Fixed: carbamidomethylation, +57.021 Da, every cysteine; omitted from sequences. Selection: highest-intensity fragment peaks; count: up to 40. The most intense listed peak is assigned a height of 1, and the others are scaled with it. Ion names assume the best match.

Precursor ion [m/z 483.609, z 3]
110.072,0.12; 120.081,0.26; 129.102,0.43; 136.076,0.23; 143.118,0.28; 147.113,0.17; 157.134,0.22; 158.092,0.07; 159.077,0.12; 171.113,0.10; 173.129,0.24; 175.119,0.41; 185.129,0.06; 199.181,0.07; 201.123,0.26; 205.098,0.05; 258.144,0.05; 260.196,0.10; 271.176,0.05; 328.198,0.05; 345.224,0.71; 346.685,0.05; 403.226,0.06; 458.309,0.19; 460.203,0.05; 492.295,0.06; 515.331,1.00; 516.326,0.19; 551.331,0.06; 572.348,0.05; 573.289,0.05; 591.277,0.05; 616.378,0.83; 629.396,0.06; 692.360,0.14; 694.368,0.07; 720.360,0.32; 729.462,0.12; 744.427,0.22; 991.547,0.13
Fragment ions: 175.119 = y1, 345.224 = y3, 458.309 = y4, 515.331 = y5, 616.378 = y6, 729.462 = y7, 201.123 = b2, 573.289 = b5, 720.360 = b6, 158.092 = y1-NH3, 271.176 = y2-NH3, 328.198 = y3-NH3, 173.129 = a2, 692.360 = a6, 143.118 = int. GI-CO, 159.077 = int. TG, 171.113 = int. GI, 258.144 = int. EK, 460.203 = int. SEKD, 120.081 = immonium F
Ranked matches: {"LSEKDFLTGIGLR": 0.99}
Mods: none; Elemental formula: C65H109N17O20; Explained intensity: 69%; Bond coverage: 8 of 12; Neutral mass: 1447.805 Da; Order taken from the database: L1-S2, E3-D5, G11-L12

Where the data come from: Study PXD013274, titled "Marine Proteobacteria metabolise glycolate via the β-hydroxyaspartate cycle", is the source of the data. Organism of origin: Paracoccus denitrificans PD1222. The study asks how marine Proteobacteria assimilate glyoxylate derived from glycolate, and proposes the β-hydroxyaspartate cycle. The proteome of Paracoccus denitrificans grown on glycolate was compared with growth on succinate, with four replicate cultures per carbon source. Sample details: strain: PD1222; material: cells; time: mid-exponential phase; extract: SDS lysate, tryptic peptides (SP3). The digestion used trypsin. Acquisition was done on Q Exactive.